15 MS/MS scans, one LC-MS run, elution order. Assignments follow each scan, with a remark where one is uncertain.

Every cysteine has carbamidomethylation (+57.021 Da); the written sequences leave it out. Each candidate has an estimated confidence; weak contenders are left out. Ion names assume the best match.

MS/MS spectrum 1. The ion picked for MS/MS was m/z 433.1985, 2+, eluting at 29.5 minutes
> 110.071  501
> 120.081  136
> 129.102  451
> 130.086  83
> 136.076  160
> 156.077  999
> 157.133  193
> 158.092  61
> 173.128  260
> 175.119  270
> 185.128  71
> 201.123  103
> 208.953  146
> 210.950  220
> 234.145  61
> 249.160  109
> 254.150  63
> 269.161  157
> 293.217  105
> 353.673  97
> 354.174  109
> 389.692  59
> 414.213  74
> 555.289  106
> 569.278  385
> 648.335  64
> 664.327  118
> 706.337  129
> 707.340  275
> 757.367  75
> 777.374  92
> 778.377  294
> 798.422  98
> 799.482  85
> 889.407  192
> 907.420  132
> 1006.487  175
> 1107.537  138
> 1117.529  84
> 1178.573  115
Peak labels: 175.12 is y1+ +R | 158.09 is y1-NH3+ | 555.29 is y5-CH4SO+ | 254.15 is b3-CH4SO+
Suggested sequence: VM[Oxidation]AM[Oxidation]PER
Estimated probability: 60%
Alternative assignments: other, 40%

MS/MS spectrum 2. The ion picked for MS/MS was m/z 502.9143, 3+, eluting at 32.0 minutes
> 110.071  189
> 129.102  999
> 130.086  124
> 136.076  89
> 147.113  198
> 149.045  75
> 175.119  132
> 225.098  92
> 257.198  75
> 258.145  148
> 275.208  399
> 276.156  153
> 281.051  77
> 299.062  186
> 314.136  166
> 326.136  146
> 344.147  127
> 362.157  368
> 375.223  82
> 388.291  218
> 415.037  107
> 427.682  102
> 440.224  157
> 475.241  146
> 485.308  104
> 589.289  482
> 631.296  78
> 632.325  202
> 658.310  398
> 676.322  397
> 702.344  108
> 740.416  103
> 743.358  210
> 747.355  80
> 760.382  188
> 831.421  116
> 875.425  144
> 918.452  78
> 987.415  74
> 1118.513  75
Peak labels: 147.11 is y1+ +K | 276.16 is y2+ +E | 632.33 is y5+ +ENI | 760.38 is y6+ +Q | 831.42 is y7+ +A | 918.45 is y8+ +S | 225.10 is b2+ +HS | 362.16 is b3+ +H | 475.24 is b4+ +I | 589.29 is b5+ +N | 676.32 is b6+ +S | 747.36 is b7+ +A | 129.10 is y1-H2O+ | 130.09 is y1-NH3+ | 258.15 is y2-H2O+ | 743.36 is y6-NH3+ | 344.15 is b3-H2O+ | 658.31 is b6-H2O+ | 110.07 is imm. H
Suggested sequence: HSHINSAQENIEK
Estimated probability: 99%
Alternative assignments: none in contention
Cleavages seen: 9 of 12

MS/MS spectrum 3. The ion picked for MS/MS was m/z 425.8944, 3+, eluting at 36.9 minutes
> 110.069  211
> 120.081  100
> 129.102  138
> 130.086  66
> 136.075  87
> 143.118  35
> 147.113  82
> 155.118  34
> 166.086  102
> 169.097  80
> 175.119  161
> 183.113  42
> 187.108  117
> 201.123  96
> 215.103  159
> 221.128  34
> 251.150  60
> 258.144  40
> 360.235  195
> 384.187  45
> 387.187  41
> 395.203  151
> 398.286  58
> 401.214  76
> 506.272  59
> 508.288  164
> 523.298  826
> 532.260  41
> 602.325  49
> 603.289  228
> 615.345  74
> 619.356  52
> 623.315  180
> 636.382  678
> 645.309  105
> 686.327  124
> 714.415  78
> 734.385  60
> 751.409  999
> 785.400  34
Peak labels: 147.11 is y1+ +K | 251.15 is b2+ +LH | 645.31 is b5+ +EHQ | 129.10 is y1-H2O+ | 130.09 is y1-NH3+ | 258.14 is y2-H2O+ | 387.19 is y3-H2O+ | 110.07 is imm. H
Suggested sequence: LHEHQLIEEK
Estimated probability: 90%
Alternative assignments: none in contention
Cleavages seen: 3 of 9

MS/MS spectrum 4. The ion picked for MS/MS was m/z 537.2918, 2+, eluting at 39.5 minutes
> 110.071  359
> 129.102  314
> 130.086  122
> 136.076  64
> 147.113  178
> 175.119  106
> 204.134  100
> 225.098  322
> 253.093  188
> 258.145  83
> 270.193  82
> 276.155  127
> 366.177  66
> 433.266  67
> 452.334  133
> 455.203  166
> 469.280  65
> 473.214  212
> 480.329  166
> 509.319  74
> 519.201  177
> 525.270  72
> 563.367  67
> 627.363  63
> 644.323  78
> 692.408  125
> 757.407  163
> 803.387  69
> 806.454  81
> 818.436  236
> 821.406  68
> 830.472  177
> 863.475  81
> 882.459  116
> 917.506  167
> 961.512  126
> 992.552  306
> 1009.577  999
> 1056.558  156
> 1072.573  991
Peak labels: 147.11 is y1+ +K | 204.13 is y2+ +G | 270.19 is b2+ +RL | 480.33 is b4+ +PI | 627.36 is b5+ +M[Oxidation] | 129.10 is y1-H2O+ | 130.09 is y1-NH3+ | 563.37 is b5-CH4SO+ | 692.41 is b6-CH4SO+ | 806.45 is b7-CH4SO+ | 863.48 is b8-CH4SO+ | 452.33 is a4+
Suggested sequence: RLPIM[Oxidation]ENGK
Estimated probability: 90%
Alternative assignments: none in contention
Cleavages seen: 5 of 8

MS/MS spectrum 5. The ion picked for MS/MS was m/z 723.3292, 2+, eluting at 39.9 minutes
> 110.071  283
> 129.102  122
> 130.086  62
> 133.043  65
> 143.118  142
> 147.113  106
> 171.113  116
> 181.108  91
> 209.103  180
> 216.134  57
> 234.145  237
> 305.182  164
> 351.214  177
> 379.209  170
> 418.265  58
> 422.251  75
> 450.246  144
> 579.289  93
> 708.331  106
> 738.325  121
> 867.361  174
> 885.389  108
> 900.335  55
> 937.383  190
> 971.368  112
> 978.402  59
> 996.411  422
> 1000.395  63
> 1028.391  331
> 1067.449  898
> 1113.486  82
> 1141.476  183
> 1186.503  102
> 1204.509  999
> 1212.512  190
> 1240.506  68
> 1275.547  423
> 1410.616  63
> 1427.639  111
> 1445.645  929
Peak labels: 147.11 is y1+ +K | 234.15 is y2+ +S | 305.18 is y3+ +A | 418.27 is y4+ +L | 738.33 is y6+ +CC | 867.36 is y7+ +E | 996.41 is y8+ +E | 1067.45 is y9+ +A | 1204.51 is y10+ +H | 1275.55 is y11+ +A | 171.11 is b2+ +GI | 379.21 is b4+ +AH | 450.25 is b5+ +A | 579.29 is b6+ +E | 708.33 is b7+ +E | 1028.39 is b9+ +CC | 1141.48 is b10+ +L | 1212.51 is b11+ +A | 129.10 is y1-H2O+ | 130.09 is y1-NH3+ | 216.13 is y2-H2O+ | 978.40 is y8-H2O+ | 1186.50 is y10-H2O+ | 143.12 is a2+ | 351.21 is a4+ | 422.25 is a5+ | 1000.40 is a9+ | 1113.49 is a10+ | 1445.65 is parent+ | 181.11 is int AH-CO | 209.10 is int AH | 110.07 is imm. H | 133.04 is imm. C(cam)
Suggested sequence: GIAHAEECCLASK
Estimated probability: 99%
Alternative assignments: none in contention
Cleavages seen: 10 of 12

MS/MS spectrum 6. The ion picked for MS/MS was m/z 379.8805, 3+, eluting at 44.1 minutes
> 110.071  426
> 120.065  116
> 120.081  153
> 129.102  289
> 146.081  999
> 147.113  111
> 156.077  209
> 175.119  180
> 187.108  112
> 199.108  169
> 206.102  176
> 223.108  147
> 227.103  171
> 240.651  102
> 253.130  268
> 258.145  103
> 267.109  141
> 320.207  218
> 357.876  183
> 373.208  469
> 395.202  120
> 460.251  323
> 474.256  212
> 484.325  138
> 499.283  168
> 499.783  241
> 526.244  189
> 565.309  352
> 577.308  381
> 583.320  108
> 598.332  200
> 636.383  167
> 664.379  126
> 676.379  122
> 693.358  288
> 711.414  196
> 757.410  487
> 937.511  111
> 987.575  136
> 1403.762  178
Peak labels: 147.11 is y1+ +K | 373.21 is y3+ +PE | 187.11 is y3++ | 474.26 is y4+ +T | 937.51 is y9+ | 395.20 is b4+ | 565.31 is b6+ +IG | 664.38 is b7+ +V | 129.10 is y1-H2O+ | 258.15 is y2-H2O+ | 460.25 is y9-H2O++ | 636.38 is a7+ | 110.07 is imm. H
Suggested sequence: SLHGIGVTPEK
Estimated probability: 99%
Alternative assignments: none in contention
Cleavages seen: 6 of 10

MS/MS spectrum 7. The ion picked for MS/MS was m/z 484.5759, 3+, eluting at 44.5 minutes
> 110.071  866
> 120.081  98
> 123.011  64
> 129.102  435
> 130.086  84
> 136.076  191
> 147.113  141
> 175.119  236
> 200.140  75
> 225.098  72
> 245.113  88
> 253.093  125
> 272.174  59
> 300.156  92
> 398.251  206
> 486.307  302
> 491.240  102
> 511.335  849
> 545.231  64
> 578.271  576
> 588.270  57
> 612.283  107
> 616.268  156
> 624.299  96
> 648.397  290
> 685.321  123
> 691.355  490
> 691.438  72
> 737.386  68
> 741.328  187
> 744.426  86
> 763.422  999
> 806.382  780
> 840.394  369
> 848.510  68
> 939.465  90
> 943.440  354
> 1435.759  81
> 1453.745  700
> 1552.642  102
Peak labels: 147.11 is y1+ +K | 624.30 is y5+ | 737.39 is y6+ +I | 545.23 is b5+ | 616.27 is b6+ +A | 943.44 is b9+ +VID | 129.10 is y1-H2O+ | 130.09 is y1-NH3+ | 200.14 is y2-H2O+ | 588.27 is a6+ | 136.08 is imm. Y
Suggested sequence: RDGDTAVIDYQAK
Estimated probability: 90%
Alternative assignments: none in contention
Cleavages seen: 6 of 12
Probably co-isolated: RVAAIHDISCVGR [z=3] - 175.12 is y1+ | 398.25 is b4+ | 491.24 is y4+ | 511.34 is b5+ | 578.27 is y5+ | 648.40 is b6+ | 691.36 is y6+ | 763.42 is b7+ | 806.38 is y7+

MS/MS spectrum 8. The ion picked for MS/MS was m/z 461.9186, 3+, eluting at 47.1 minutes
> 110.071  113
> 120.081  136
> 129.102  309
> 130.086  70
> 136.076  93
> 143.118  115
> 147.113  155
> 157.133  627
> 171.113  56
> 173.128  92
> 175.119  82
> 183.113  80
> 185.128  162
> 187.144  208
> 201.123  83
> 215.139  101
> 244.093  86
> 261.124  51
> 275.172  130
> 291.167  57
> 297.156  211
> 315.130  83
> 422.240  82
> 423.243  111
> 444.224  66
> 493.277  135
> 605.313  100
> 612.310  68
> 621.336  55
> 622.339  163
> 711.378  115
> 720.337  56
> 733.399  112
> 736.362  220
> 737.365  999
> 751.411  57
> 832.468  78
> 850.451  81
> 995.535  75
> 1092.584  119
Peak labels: 175.12 is y1+ +R | 733.40 is y6+ | 832.47 is y7+ +V | 995.54 is y8+ +Y | 1092.58 is y9+ +P | 605.31 is b10++ | 120.08 is imm. F | 136.08 is imm. Y
Suggested sequence: KYPYVGFKPER
Estimated probability: 90%
Alternative assignments: none in contention
Cleavages seen: 5 of 10

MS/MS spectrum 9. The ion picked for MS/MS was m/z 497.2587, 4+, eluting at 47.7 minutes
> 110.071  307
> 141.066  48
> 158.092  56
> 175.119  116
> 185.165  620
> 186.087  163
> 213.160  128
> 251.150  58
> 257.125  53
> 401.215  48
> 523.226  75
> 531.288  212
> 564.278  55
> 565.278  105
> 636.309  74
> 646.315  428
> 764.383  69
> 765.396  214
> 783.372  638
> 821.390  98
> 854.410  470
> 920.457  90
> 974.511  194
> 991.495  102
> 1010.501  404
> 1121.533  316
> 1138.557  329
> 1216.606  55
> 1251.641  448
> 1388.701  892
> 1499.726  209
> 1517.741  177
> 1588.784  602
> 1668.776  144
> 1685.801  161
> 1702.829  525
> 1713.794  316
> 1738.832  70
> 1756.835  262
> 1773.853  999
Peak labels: 175.12 is y1+ +R | 531.29 is y4+ +NLE | 646.32 is y5+ +D | 783.37 is y6+ +H | 854.41 is y7+ +A | 1010.50 is y9+ +GV | 1138.56 is y10+ +Q | 1251.64 is y11+ +L | 1388.70 is y12+ +H | 1517.74 is y13+ +E | 1588.78 is y14+ +A | 1702.83 is y15+ +N | 1773.85 is y16+ +A | 213.16 is b2+ +VI | 158.09 is y1-NH3+ | 1121.53 is y10-NH3+ | 1499.73 is y13-H2O+ | 1685.80 is y15-NH3+ | 1756.84 is y16-NH3+ | 185.17 is a2+ | 186.09 is int AN | 251.15 is int HL | 257.13 is int ANA | 110.07 is imm. H
Suggested sequence: VIANAEHLQGVAHDNLER
Estimated probability: 99%
Alternative assignments: none in contention
Cleavages seen: 13 of 17

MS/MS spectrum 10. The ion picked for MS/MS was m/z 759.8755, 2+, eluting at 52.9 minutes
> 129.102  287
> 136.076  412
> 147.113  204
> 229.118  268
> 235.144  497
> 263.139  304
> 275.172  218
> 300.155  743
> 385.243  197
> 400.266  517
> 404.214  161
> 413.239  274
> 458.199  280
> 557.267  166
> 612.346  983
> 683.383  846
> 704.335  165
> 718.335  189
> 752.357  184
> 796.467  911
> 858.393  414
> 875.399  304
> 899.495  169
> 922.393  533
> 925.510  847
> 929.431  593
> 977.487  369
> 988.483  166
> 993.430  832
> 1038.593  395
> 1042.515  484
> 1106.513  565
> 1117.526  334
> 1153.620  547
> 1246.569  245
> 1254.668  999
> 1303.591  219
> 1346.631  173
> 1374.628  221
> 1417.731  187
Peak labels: 718.34 is y6+ | 922.39 is y8+ +GM[Oxidation] | 993.43 is y9+ +A | 1106.51 is y10+ +I | 229.12 is b2+ +ID | 300.16 is b3+ +A | 413.24 is b4+ +I | 858.39 is y8-CH4SO+ | 929.43 is y9-CH4SO+ | 1042.52 is y10-CH4SO+ | 385.24 is a4+
Suggested sequence: IDAIIAGM[Oxidation]SPTEER
Estimated probability: 90%
Alternative assignments: none in contention
Cleavages seen: 6 of 13
Probably co-isolated: VYTDLELAPDKPR [z=2] - 263.14 is b2+ | 400.27 is y3+ | 612.35 is y5+ | 683.38 is y6+ | 796.47 is y7+ | 925.51 is y8+ | 1038.59 is y9+ | 1153.62 is y10+ | 1254.67 is y11+ | 1417.73 is y12+

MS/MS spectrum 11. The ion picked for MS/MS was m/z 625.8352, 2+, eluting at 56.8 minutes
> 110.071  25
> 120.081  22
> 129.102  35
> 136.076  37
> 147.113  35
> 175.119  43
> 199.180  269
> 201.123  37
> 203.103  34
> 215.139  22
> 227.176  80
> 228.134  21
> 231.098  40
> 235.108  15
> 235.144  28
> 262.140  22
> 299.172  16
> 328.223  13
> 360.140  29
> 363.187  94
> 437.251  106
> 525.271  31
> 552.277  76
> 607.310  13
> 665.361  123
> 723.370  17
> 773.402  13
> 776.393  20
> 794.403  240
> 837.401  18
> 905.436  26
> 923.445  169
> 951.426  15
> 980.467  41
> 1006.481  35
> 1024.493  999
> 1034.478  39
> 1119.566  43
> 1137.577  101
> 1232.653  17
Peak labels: 175.12 is y1+ +R | 437.25 is y3+ +YV | 552.28 is y4+ +D | 665.36 is y5+ +I | 794.40 is y6+ +E | 923.45 is y7+ +E | 1024.49 is y8+ +T | 1137.58 is y9+ +I | 227.18 is b2+ +II | 328.22 is b3+ +T | 776.39 is y6-H2O+ | 905.44 is y7-H2O+ | 1006.48 is y8-H2O+ | 1119.57 is y9-H2O+ | 199.18 is a2+ | 203.10 is int TE-CO | 215.14 is int IT | 231.10 is int TE | 360.14 is int TEE | 136.08 is imm. Y
Suggested sequence: IITEEIDYVR
Estimated probability: 99%
Alternative assignments: none in contention
Cleavages seen: 8 of 9

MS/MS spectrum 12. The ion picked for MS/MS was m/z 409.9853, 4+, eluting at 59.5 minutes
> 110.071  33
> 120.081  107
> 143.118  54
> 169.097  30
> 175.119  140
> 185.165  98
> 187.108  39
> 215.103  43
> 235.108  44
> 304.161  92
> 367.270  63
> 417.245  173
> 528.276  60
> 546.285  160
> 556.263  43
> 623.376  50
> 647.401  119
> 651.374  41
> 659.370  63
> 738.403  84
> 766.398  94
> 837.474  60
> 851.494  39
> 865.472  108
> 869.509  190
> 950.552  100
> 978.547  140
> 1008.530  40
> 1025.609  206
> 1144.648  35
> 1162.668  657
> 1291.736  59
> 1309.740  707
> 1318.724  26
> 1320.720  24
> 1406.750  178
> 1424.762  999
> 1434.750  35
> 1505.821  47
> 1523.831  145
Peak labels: 175.12 is y1+ +R | 304.16 is y2+ +E | 417.25 is y3+ +L | 546.29 is y4+ +E | 659.37 is y5+ +L | 869.51 is y7+ +PL | 1025.61 is y8+ +R | 1162.67 is y9+ +H | 1309.74 is y10+ +F | 1424.76 is y11+ +D | 1523.83 is y12+ +V | 865.47 is b7+ | 978.55 is b8+ +L | 528.28 is y4-H2O+ | 851.49 is y7-H2O+ | 1144.65 is y9-H2O+ | 1291.74 is y10-H2O+ | 1406.75 is y11-H2O+ | 1505.82 is y12-H2O+ | 185.17 is a2+ | 837.47 is a7+ | 950.55 is a8+ | 187.11 is int VD-CO | 215.10 is int VD | 556.26 is int DFHR | 110.07 is imm. H | 120.08 is imm. F
Suggested sequence: IVDFHRPLLELER
Estimated probability: 99%
Alternative assignments: none in contention
Cleavages seen: 12 of 12

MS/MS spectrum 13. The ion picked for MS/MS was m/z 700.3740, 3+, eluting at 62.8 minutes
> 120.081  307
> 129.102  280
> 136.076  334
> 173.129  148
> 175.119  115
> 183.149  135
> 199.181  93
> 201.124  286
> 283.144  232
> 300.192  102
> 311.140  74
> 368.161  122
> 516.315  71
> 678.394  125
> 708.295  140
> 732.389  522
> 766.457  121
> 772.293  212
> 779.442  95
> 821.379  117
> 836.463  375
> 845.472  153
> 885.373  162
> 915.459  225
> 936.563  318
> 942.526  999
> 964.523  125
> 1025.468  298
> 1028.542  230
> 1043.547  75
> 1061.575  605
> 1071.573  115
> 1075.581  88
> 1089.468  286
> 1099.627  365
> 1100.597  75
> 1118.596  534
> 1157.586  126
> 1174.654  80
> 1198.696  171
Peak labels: 175.12 is y1+ +R | 516.32 is y4+ +VEI | 732.39 is y6+ +SE | 845.47 is y7+ +I | 942.53 is y8+ +P | 1071.57 is y9+ +E | 915.46 is b9+ | 1028.54 is b10+ +L | 1157.59 is b11+ +E
Suggested sequence: GAEM[Oxidation]AKPTLLEPISEVEIR
Estimated probability: 90%
Alternative assignments: none in contention
Cleavages seen: 7 of 18
Probably co-isolated: FYGFIYDM[Oxidation]DGR [z=2] - 311.14 is b2+ | 368.16 is b3+ | 772.29 is y6+ | 885.37 is y7+ | 1089.47 is y9+

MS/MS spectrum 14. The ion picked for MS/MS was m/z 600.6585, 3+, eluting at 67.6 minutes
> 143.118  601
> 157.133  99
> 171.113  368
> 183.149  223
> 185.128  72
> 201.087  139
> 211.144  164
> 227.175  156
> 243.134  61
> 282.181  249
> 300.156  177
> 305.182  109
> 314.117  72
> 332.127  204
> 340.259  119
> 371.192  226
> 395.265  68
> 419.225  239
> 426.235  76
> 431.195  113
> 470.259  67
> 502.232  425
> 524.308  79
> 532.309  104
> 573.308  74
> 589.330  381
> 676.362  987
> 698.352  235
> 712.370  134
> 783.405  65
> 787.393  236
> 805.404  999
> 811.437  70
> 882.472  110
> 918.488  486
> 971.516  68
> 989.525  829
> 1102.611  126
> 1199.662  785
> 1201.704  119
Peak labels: 305.18 is y3+ +SAK | 419.23 is y4+ +N | 532.31 is y5+ +I | 589.33 is y6+ +G | 676.36 is y7+ +S | 805.40 is y8+ +E | 918.49 is y9+ +I | 989.53 is y10+ +A | 1102.61 is y11+ +I | 1199.66 is y12+ +P | 171.11 is b2+ +AV | 300.16 is b3+ +E | 371.19 is b4+ +A | 502.23 is b5+ +M | 698.35 is b7+ +VP | 811.44 is b8+ +I | 882.47 is b9+ +A | 787.39 is y8-H2O+ | 971.52 is y10-H2O+ | 143.12 is a2+ | 157.13 is int IA-CO | 183.15 is int PI-CO | 185.13 is int IA | 201.09 is int EA | 211.14 is int PI | 243.13 is int IE | 282.18 is int PIA | 314.12 is int EAM-H2O | 332.13 is int EAM | 395.27 is int PIAI | 431.20 is int VEAM | 524.31 is int PIAIE
Suggested sequence: AVEAMVPIAIESGINSAK
Estimated probability: 99%
Alternative assignments: none in contention
Cleavages seen: 14 of 17

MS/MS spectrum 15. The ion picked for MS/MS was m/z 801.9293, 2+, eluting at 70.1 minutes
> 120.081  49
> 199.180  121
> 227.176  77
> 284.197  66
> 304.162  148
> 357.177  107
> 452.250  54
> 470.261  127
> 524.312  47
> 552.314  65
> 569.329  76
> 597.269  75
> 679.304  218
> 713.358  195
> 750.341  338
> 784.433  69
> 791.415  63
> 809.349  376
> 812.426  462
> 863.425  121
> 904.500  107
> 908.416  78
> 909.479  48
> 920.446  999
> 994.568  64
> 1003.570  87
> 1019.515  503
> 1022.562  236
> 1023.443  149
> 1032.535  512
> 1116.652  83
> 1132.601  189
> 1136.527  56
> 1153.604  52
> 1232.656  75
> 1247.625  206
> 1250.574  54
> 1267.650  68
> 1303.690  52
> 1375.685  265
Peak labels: 304.16 is y2+ +ER | 679.30 is y5+ +PYD | 750.34 is y6+ +A | 863.43 is y7+ +I | 920.45 is y8+ +G | 1019.52 is y9+ +V | 1132.60 is y10+ +L | 1247.63 is y11+ +D | 1375.69 is y13+ +GA | 227.18 is b2+ +LL | 284.20 is b3+ +G | 470.26 is b5+ +AD | 452.25 is b5-H2O+ | 199.18 is a2+ | 357.18 is int LGAD
Suggested sequence: LLGADLVGIAPYDER via the M+1 peak
Estimated probability: 90%
Alternative assignments: none in contention
Cleavages seen: 10 of 14
Probably co-isolated: RIQGEEVPLMNLDVPDGFMDK [z=3] - 597.27 is y5+ | 713.36 is b6+ | 809.35 is y7+ | 812.43 is b7+ | 908.42 is y8+ | 909.48 is b8+ | 1022.56 is b9+ | 1023.44 is y9+ | 1136.53 is y10+ | 1153.60 is b10+ | 1250.57 is y11+ | 1267.65 is b11+

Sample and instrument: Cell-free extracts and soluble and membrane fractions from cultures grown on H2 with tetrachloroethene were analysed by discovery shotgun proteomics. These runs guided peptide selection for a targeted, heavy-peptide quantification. Proteins were proteolysed with trypsin. Instrument | Orbitrap Exploris 480.